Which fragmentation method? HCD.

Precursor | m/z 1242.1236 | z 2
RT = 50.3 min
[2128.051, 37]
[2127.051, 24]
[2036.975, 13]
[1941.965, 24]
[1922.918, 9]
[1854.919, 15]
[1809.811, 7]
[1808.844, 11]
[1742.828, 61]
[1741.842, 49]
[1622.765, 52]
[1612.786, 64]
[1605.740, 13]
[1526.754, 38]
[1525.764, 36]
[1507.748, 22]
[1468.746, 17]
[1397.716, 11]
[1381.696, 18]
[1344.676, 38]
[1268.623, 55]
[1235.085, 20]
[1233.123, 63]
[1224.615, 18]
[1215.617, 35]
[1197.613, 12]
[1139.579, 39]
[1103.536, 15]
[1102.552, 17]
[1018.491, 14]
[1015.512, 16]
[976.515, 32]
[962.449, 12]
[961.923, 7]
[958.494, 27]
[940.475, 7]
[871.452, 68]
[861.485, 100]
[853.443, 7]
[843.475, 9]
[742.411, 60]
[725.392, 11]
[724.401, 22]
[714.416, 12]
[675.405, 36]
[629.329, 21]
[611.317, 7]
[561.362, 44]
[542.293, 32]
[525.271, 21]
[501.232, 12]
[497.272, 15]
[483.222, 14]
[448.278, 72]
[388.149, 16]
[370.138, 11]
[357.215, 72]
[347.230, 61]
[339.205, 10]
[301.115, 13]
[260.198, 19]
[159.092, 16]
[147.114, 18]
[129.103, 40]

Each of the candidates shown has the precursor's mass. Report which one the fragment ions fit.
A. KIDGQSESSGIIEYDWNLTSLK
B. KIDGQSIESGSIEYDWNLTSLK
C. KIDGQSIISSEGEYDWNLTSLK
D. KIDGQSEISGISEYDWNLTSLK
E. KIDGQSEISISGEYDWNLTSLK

B, namely KIDGQSIESGSIEYDWNLTSLK.

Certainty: 99%
Explained peaks: [(129.10, "y1-H2O+"), (147.11, "y1+"), (159.09, "imm W"), (260.20, "y2+"), (301.12, "internal DGQ"), (339.21, "b3-H2O+"), (347.23, "y3+"), (357.22, "b3+"), (388.15, "internal DGQS"), (448.28, "y4+"), (525.27, "b5-NH3+"), (542.29, "b5+"), (561.36, "y5+"), (611.32, "b6-H2O+"), (629.33, "b6+"), (675.41, "y6+"), (714.42, "a7+"), (724.40, "b7-H2O+"), (725.39, "b7-NH3+"), (742.41, "b7+"), (843.48, "y7-H2O+"), (853.44, "b8-H2O+"), (861.49, "y7+"), (871.45, "b8+"), (940.48, "b9-H2O+"), (958.49, "b9+"), (976.52, "y8+"), (1015.51, "b10+"), (1018.49, "b18++"), (1102.55, "b11+"), (1103.54, "b20-H2O++"), (1139.58, "y9+"), (1197.61, "b12-H2O+"), (1215.62, "b12+"), (1233.12, "prec-H2O++"), (1268.62, "y10+"), (1344.68, "b13+"), (1381.70, "y11+"), (1468.75, "y12+"), (1507.75, "b14+"), (1525.76, "y13+"), (1605.74, "b15-NH3+"), (1612.79, "y14+"), (1622.77, "b15+"), (1741.84, "y15+"), (1808.84, "b16+"), (1854.92, "y16+"), (1941.97, "y17+"), (2127.05, "y19+"), (2128.05, "y19+ iso1")]